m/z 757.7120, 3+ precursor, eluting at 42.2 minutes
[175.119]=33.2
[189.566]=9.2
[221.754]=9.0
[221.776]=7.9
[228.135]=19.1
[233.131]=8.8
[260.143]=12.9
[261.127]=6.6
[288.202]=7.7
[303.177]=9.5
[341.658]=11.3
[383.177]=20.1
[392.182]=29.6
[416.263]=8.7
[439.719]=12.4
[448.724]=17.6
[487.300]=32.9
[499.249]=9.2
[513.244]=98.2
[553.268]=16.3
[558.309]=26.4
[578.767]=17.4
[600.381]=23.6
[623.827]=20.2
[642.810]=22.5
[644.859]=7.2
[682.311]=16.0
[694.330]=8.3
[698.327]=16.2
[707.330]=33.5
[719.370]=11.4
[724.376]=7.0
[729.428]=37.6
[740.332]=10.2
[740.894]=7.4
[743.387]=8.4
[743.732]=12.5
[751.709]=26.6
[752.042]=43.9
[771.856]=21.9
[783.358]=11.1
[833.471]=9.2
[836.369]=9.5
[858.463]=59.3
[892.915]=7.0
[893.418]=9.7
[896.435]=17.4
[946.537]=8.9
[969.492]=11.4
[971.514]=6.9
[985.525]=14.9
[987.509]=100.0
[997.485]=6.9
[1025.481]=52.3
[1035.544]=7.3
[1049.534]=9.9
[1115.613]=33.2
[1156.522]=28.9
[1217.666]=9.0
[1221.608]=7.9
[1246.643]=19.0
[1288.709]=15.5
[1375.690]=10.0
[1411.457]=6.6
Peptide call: RQMHETLEMKEEEIAQLR
Certainty: near certain, 99%
Modified residues: none; Formula: C94H159N29O32S2; Monoisotopic mass: 2270.1147 Da; Precursor mass error: -0.2 ppm; Share of listed intensity explained: 80%; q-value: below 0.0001; Protein: Golgin subfamily A member 4 (GOLGA4, Q13439); Protein positions: 371-388; Precursor neutral mass: 2270.114 Da; Order not fixed by the main ion series: R1-H4
Marked peaks:
[175.119]=33.2 y1
[189.566]=9.2 ?
[221.754]=9.0 ?
[221.776]=7.9 ?
[228.135]=19.1 ?
[233.131]=8.8 ?
[260.143]=12.9 int MK
[261.127]=6.6 ?
[288.202]=7.7 y2
[303.177]=9.5 ?
[341.658]=11.3 b5^2
[383.177]=20.1 b6-H2O^2
[392.182]=29.6 b6^2
[416.263]=8.7 y3
[439.719]=12.4 b7-H2O^2
[448.724]=17.6 b7^2
[487.300]=32.9 y4
[499.249]=9.2 ?
[513.244]=98.2 b8^2
[553.268]=16.3 b4
[558.309]=26.4 y9^2
[578.767]=17.4 b9^2
[600.381]=23.6 y5
[623.827]=20.2 y10^2
[642.810]=22.5 b10^2
[644.859]=7.2 ?
[682.311]=16.0 b5
[694.330]=8.3 ?
[698.327]=16.2 b11-H2O^2
[707.330]=33.5 b11^2
[719.370]=11.4 ?
[724.376]=7.0 ?
[729.428]=37.6 y6
[740.332]=10.2 ?
[740.894]=7.4 ?
[743.387]=8.4 ?
[743.732]=12.5 ?
[751.709]=26.6 parent-H2O^3
[752.042]=43.9 parent-NH3^3
[771.856]=21.9 b12^2
[783.358]=11.1 b6
[833.471]=9.2 ?
[836.369]=9.5 b13^2
[858.463]=59.3 y7
[892.915]=7.0 b14^2
[893.418]=9.7 b14^2 iso1
[896.435]=17.4 b7
[946.537]=8.9 ?
[969.492]=11.4 y8-H2O
[971.514]=6.9 ?
[985.525]=14.9 ?
[987.509]=100.0 y8
[997.485]=6.9 a8
[1025.481]=52.3 b8
[1035.544]=7.3 ?
[1049.534]=9.9 ?
[1115.613]=33.2 y9
[1156.522]=28.9 b9
[1217.666]=9.0 ?
[1221.608]=7.9 ?
[1246.643]=19.0 y10
[1288.709]=15.5 ?
[1375.690]=10.0 y11
[1411.457]=6.6 ?

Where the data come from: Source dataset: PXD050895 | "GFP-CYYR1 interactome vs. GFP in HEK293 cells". Sample from Homo sapiens. GFP-Trap pull-down from transfected HEK293 lysates, on-bead trypsin/LysC digestion, C18 StageTip desalting; nanoLC (50 cm C18, 91 min gradient) on Q Exactive HF-X, data-dependent top-20 HCD, label-free quantification. Conditions of this sample: strain: HEK293; material: cell lysate; extract: GFP-Trap affinity pull-down. Digestion was done with trypsin. Acquisition: HCD on Q Exactive HF-X.